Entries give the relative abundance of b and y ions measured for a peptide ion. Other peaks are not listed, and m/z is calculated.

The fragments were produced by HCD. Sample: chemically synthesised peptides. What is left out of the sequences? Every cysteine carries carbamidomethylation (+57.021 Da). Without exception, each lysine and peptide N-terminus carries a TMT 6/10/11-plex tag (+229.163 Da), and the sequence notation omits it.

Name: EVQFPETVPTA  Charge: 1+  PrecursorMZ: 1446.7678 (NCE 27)
288.16 : 3% "y(3)";
359.21 : 4% "b(1)";
458.28 : 7% "b(2)";
586.34 : 19% "b(3)";
714.37 : 8% "y(7)";
733.41 : 55% "b(4)";
830.46 : 2% "b(5)";
861.44 : 5% "y(8)";
959.50 : 11% "b(6)";
989.49 : 1% "y(9)";
1060.55 : 31% "b(7)";
1159.62 : 100% "b(8)";
1357.72 : 4% "b(10)"

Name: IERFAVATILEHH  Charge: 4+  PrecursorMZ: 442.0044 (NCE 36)
156.08 : 84% "y(1)";
268.13 : 9% "y(4)^2+";
293.14 : 24% "y(2)";
314.70 : 9% "b(3)^2+";
343.25 : 10% "b(1)";
388.24 : 6% "b(4)^2+";
422.18 : 22% "y(3)";
423.76 : 40% "b(5)^2+";
472.30 : 5% "b(2)";
473.29 : 67% "b(6)^2+";
508.81 : 99% "b(7)^2+";
535.26 : 47% "y(4)";
537.31 : 63% "b(12)^3+";
559.33 : 100% "b(8)^2+";
615.87 : 9% "b(9)^2+";
648.35 : 8% "y(5)";
672.42 : 2% "b(10)^2+";
846.50 : 4% "b(5)";
945.57 : 5% "b(6)";
1016.61 : 4% "b(7)";
1117.66 : 5% "b(8)"

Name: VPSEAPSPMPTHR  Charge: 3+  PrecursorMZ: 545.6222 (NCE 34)
175.12 : 12% "y(1)";
255.64 : 11% "y(4)^2+";
312.18 : 4% "y(2)";
321.16 : 2% "y(5)^2+";
329.24 : 47% "b(1)";
369.69 : 35% "y(6)^2+";
413.21 : 8% "y(7)^2+";
426.29 : 1% "b(2)";
461.73 : 14% "y(8)^2+";
497.25 : 3% "y(9)^2+";
510.28 : 88% "y(4)";
513.32 : 11% "b(3)";
641.32 : 14% "y(5)";
642.37 : 93% "b(4)";
713.40 : 100% "b(5)";
738.37 : 80% "y(6)";
825.40 : 26% "y(7)";
897.49 : 15% "b(7)";
922.46 : 27% "y(8)";
993.49 : 1% "y(9)"